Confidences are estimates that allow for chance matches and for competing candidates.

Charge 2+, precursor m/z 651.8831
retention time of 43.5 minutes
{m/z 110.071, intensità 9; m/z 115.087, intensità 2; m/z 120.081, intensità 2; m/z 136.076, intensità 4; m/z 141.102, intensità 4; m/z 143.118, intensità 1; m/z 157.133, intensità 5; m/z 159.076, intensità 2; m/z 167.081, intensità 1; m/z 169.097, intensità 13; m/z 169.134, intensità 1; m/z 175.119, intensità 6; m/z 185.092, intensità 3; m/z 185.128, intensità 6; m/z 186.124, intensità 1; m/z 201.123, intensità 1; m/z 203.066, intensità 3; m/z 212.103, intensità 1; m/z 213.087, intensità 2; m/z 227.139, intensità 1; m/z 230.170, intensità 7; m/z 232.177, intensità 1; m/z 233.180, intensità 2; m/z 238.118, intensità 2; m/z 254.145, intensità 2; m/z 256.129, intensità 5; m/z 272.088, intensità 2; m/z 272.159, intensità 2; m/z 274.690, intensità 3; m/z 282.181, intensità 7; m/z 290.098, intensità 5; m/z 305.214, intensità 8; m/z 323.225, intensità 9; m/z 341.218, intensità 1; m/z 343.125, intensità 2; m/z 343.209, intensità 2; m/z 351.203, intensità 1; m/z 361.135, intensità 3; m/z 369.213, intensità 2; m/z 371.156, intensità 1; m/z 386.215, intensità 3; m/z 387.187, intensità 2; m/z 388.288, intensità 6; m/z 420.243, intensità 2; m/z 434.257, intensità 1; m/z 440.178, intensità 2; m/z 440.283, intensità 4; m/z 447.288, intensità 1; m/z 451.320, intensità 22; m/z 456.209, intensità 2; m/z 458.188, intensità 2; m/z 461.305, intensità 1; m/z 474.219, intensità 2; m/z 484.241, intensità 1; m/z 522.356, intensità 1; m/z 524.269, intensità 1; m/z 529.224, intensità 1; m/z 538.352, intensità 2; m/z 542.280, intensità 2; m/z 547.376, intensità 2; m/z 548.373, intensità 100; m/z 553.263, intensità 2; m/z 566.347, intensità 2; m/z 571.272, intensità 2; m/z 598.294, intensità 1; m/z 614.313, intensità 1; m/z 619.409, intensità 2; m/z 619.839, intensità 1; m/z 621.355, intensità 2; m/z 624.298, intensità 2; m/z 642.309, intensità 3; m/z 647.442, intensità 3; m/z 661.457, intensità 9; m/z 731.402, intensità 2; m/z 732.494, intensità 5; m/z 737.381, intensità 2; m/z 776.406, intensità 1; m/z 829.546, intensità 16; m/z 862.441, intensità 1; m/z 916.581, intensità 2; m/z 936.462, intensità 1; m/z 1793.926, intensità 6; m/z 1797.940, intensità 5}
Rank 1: LASDSPALPK(tmtpro)
Chance of being right: 99%
Matched intensity: 66%
Bonds covered: 8 of 9
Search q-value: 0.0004
Order taken from the database: L1-A2
Annotation: 548.37 y(2), 451.32 y(1), 829.55 y(5), 169.10 internal PA, 661.46 y(3), 305.21 cleaved tag, 282.18 internal PAL, 185.13 b(2), 732.49 y(4), 157.13 a(2), 256.13 internal SPA, 290.10 internal SDS, 141.10 internal PA-CO, 203.07 internal SD, 642.31 b(7), 361.14 internal ASDS, 185.09 internal SP, 272.09 internal SDS-H2O, 474.22 b(5), 737.38 b(8)-H2O, 624.30 b(7)-H2O, 387.19 b(4), 369.21 internal SPAL, 553.26 b(6)-H2O, 272.16 b(3), 159.08 internal AS, 456.21 b(5)-H2O, 238.12 internal SPA-H2O, 916.58 y(6), 571.27 b(6), 167.08 internal SP-H2O, 371.16 internal DSPA, 614.31 a(7)

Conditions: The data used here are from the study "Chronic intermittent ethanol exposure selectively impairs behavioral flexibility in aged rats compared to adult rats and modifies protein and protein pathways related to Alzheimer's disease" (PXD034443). Derived from Rattus norvegicus. Sample conditions: material: hippocampus; time: young adult (8 weeks old at start); tmt mix: ethanol gavage and water gavage rats; fraction: 18. The protease here was trypsin. MS instrument: Q Exactive HF.